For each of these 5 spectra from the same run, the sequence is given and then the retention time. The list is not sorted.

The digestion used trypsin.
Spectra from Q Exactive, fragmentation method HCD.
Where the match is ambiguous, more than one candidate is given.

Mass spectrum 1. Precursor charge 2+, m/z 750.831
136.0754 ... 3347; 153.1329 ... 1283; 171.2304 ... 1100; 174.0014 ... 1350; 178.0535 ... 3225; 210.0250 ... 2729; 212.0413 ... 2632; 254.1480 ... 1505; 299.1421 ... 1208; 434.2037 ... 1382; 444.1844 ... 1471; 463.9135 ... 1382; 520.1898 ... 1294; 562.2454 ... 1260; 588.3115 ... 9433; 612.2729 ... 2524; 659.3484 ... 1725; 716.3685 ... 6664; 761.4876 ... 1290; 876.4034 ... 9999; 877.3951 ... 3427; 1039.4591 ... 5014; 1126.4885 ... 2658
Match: YGGPSYC(+57.02)GAPTSQR, probability 99%
Fragment assignments:
m/z 588.3115: y5
m/z 659.3484: y6
m/z 716.3685: y7
m/z 876.4034: y8
m/z 1039.4591: y9
m/z 1126.4885: y10
m/z 612.2729: y11++
m/z 444.1844: b5-H2O
m/z 136.0754: Y immonium
RT (min): 32.2

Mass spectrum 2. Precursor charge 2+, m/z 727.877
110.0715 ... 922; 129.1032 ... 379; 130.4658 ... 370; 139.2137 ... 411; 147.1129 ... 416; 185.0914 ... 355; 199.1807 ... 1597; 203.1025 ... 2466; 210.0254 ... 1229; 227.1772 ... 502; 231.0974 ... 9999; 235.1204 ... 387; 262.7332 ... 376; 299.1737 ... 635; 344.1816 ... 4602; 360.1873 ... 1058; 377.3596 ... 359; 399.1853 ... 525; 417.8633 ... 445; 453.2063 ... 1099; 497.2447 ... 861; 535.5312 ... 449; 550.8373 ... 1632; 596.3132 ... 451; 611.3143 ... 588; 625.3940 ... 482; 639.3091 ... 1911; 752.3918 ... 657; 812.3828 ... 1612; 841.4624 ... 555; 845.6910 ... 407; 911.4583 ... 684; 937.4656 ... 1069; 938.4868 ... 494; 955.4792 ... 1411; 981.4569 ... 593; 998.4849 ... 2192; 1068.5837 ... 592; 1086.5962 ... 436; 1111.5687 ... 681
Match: TELISVSEVHPSR(+0.98), probability 85%
Fragment assignments:
m/z 360.1873: y3
m/z 497.2447: y4
m/z 596.3132: y5
m/z 812.3828: y7
m/z 911.4583: y8
m/z 998.4849: y9
m/z 1111.5687: y10
m/z 231.0974: b2
m/z 344.1816: b3
m/z 981.4569: y9-NH3
m/z 203.1025: a2
m/z 185.0914: int PS
m/z 235.1204: int HP
m/z 453.2063: int SEVH
m/z 110.0715: H immonium
RT (min): 43.3

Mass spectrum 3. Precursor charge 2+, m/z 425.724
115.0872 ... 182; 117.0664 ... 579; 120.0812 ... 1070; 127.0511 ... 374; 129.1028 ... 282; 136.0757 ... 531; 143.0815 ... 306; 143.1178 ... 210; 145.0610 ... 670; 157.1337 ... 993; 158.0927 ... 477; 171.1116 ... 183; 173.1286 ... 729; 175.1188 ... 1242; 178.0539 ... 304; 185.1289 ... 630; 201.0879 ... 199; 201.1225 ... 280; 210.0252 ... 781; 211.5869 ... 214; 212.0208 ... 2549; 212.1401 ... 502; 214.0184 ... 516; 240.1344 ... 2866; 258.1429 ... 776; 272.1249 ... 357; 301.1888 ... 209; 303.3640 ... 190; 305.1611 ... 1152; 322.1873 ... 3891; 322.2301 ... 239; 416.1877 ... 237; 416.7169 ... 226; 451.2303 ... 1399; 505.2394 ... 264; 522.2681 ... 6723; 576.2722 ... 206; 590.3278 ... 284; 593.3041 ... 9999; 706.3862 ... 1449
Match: GSLAAEFR, probability 99%
Fragment assignments:
m/z 175.1188: y1
m/z 322.1873: y2
m/z 451.2303: y3
m/z 522.2681: y4
m/z 593.3041: y5
m/z 706.3862: y6
m/z 145.0610: b2
m/z 258.1429: b3
m/z 158.0927: y1-NH3
m/z 305.1611: y2-NH3
m/z 505.2394: y4-NH3
m/z 576.2722: y5-NH3
m/z 127.0511: b2-H2O
m/z 240.1344: b3-H2O
m/z 117.0664: a2
m/z 416.7169: parent-H2O++
m/z 115.0872: int AA-CO
m/z 143.0815: int AA
m/z 157.1337: int LA-CO
m/z 173.1286: int SL-CO
m/z 185.1289: int LA
m/z 201.0879: int AE
m/z 201.1225: int SL
m/z 272.1249: int AAE
m/z 120.0812: F immonium
RT (min): 37.8

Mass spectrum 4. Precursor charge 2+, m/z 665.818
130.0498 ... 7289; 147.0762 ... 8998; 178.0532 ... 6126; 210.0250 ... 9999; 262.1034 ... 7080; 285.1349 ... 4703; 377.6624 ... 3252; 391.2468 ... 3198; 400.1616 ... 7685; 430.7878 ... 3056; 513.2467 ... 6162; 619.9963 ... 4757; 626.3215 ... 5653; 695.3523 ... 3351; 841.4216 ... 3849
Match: FHDLLSQLDDQ, probability 99%
Fragment assignments:
m/z 147.0762: y1
m/z 262.1034: y2
m/z 285.1349: b2
m/z 400.1616: b3
m/z 513.2467: b4
m/z 841.4216: b7
m/z 130.0498: y1-NH3
m/z 695.3523: b6-H2O
RT (min): 52.7

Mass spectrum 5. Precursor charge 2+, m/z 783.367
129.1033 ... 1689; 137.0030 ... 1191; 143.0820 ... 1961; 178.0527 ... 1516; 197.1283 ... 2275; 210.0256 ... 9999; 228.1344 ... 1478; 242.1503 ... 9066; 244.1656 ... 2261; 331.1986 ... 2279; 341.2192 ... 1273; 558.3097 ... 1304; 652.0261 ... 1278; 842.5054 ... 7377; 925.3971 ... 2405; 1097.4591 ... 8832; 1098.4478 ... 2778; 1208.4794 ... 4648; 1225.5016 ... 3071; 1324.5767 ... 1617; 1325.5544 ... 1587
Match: AAVVQGDSC(+57.02)EFASPK, probability 99%
Fragment assignments:
m/z 244.1656: y2
m/z 331.1986: y3
m/z 1097.4591: y10
m/z 1324.5767: y12
m/z 143.0820: b2
m/z 242.1503: b3
m/z 341.2192: b4
m/z 129.1033: y1-H2O
m/z 1208.4794: y11-NH3
m/z 228.1344: int VQ
RT (min): 36.8